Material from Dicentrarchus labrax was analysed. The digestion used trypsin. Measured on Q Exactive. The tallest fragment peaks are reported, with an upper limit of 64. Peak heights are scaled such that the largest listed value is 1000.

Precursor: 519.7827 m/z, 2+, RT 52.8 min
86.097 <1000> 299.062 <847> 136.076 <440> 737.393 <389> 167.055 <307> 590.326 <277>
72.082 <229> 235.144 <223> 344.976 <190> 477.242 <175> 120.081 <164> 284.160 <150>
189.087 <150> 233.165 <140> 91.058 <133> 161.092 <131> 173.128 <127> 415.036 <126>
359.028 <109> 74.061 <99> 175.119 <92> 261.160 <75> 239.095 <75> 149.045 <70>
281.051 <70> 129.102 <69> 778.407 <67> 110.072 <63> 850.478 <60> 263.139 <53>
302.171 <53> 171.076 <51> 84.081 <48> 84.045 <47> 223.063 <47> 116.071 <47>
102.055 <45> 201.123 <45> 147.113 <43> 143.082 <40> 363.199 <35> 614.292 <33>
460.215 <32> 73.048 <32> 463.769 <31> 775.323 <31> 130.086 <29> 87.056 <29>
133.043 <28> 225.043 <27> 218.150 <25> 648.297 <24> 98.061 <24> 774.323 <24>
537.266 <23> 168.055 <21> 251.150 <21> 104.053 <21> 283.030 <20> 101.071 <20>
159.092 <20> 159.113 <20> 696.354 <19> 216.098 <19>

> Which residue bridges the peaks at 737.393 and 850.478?
The interval measures 113.085 and matches leucine or isoleucine (L/I), residue mass 113.084.

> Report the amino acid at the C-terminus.
R (arginine).

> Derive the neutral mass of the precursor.
1037.551 Da, which is the difference m/z − 1.00728 multiplied by 2.

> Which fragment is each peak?
74.06 is a1, 86.10 is L/I immonium, 87.06 is N immonium, 120.08 is F immonium, 161.09 is a2, 171.08 is b2-H2O, 175.12 is y1, 189.09 is b2, 284.16 is b3-H2O, 302.17 is b3, 363.20 is y3, 460.22 is y4-NH3, 477.24 is y4, 590.33 is y5, 737.39 is y6, 850.48 is y7

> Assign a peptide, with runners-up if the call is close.
TSIFINTSR
Conf.: almost certain

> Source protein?
Glyoxylate reductase/hydroxypyruvate reductase (grhprb, A0A8C4IWT2), residues 268 to 276.

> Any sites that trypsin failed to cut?
None were missed.

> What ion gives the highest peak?
What appears at m/z 86.097 is L/I immonium, namely the immonium ion of leucine or isoleucine.